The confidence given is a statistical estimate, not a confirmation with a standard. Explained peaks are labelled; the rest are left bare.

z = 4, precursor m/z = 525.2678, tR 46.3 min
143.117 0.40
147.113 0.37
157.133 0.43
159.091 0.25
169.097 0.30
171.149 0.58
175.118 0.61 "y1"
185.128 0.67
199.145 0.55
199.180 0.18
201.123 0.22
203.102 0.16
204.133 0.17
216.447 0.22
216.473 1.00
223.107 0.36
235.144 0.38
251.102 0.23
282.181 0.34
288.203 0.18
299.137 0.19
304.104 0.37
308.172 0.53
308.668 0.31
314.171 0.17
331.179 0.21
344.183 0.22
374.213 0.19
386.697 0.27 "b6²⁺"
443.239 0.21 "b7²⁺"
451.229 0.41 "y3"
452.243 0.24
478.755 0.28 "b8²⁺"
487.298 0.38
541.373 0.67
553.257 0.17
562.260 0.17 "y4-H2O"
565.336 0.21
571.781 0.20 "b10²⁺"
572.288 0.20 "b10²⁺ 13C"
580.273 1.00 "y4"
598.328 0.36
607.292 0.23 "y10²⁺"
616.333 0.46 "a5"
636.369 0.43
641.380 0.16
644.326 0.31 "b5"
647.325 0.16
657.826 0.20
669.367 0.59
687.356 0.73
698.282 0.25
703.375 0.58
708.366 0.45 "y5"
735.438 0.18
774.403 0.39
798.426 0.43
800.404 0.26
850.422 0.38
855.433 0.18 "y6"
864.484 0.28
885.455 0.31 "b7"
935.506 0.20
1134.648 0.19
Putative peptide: AQHLH[+57.0215]QLAADTFKEFER
Confidence: 0.25
Lower-ranked matches: AQH[+57.0215]LHQLAADTFKEFER, probability 0.25; [+57.0215]-AQHLHQLAADTFKEFER, probability 0.20; something else, probability 0.30

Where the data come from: The biological source of the sample is Bos taurus. The study asks how an enhanced plane of nutrition in early life affects the anterior pituitary proteome of heifer calves. Calves were fed a high or moderate plane of nutrition from 3 to 21 weeks of age. Anterior pituitary tissue was then harvested for label-free proteomics. Sample conditions: material: anterior pituitary; treatment: high plane of nutrition; time: 21 weeks of age. Cleaved with trypsin. Acquired on Q Exactive HF with HCD.